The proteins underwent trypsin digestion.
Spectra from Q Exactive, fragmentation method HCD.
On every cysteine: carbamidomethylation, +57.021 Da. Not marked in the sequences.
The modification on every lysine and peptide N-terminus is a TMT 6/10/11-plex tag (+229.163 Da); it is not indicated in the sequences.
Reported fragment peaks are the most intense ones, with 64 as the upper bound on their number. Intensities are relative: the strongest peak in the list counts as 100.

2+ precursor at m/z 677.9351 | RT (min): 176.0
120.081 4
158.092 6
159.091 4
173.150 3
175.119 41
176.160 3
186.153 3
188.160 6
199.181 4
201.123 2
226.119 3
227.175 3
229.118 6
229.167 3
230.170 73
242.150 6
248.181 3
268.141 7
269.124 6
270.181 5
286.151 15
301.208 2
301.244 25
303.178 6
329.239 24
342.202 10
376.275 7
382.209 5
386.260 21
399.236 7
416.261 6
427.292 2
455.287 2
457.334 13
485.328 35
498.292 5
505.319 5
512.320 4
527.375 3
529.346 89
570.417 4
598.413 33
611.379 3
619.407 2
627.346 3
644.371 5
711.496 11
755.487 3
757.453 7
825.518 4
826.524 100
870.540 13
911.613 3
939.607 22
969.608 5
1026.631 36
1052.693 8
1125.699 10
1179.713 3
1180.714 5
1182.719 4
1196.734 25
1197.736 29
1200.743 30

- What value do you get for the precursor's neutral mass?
  1353.856 Da, i.e. (m/z − 1.00728) × 2.

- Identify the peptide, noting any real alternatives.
  1. VGVLLDILQR 99%

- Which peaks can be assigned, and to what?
  826.524 is b6, 529.346 is y4, 230.170 is cleaved tag, 175.119 is y1, 1026.631 is y9, 485.328 is b3, 598.413 is b4, 301.244 is a1, 329.239 is b1, 939.607 is b7, 386.260 is b2, 286.151 is y2-NH3, 870.540 is y7, 457.334 is a3, 711.496 is b5, 342.202 is internal-LLD, 1052.693 is b8, 399.236 is y3-NH3, 757.453 is y6, 416.261 is y3, 229.118 is internal-LD, 303.178 is y2, 158.092 is y1-NH3, 242.150 is internal-LQ, 644.371 is y5, 969.608 is y8, 270.181 is internal-GVL, 570.417 is a4, 512.320 is y4-NH3, 199.181 is internal-LL-CO, 911.613 is a7, 227.175 is internal-LL, 627.346 is y5-NH3, 201.123 is internal-LD-CO, 455.287 is internal-LLDI

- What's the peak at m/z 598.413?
  m/z 598.413 is identified as b4, representing the first 4 residues (VGVL), charge 1+.

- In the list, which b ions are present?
  b1, b2, b3, b4, b5, b6, b7 and b8.

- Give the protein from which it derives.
  Caspase recruitment domain-containing protein 9 (CARD9, Q9H257), residues 61 to 70.